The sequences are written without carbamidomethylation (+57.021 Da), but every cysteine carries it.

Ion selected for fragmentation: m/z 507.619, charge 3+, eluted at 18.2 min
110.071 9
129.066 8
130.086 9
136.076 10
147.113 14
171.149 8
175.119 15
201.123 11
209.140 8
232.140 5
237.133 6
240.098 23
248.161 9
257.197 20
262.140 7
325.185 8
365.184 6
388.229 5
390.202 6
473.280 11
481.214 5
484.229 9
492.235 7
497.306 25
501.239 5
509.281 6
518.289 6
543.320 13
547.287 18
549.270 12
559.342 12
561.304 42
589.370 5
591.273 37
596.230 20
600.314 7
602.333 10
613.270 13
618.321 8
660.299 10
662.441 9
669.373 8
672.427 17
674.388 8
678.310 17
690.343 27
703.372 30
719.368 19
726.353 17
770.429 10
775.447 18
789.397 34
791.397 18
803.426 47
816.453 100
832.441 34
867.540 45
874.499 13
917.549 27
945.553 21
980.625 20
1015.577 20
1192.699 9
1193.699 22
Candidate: EQAPDLPRPVVATK
Confidence: probable, 90%
Not ruled out: none
Modifications: none; Chemical formula: C67H113N19O21; Monoisotopic mass: 1519.8358 Da; Intensity explained: 13%; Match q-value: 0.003; Protein match: NADP-dependent oxidoreductase domain-containing protein (CHLRE_06g294450v5, A0A2K3DQI7); Measured neutral mass: 1519.835 Da
Fragment matches: 130.086 y1-NH3+; 147.113 y1+; 201.123 y4-NH3++; 240.098 b2-H2O+; 248.161 y2+; 867.540 y8+; 980.625 y9+; 1192.699 y11+

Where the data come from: The analysed material came from Chlamydomonas reinhardtii. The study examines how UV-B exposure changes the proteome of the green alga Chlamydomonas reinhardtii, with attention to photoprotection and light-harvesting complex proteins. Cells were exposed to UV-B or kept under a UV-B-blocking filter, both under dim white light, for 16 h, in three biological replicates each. Sample conditions: material: cells, membrane-enriched pellet; treatment: UV-B; time: 16 h; medium: High Salt Medium. Cleaved with trypsin. The instrument used was Q Exactive HF.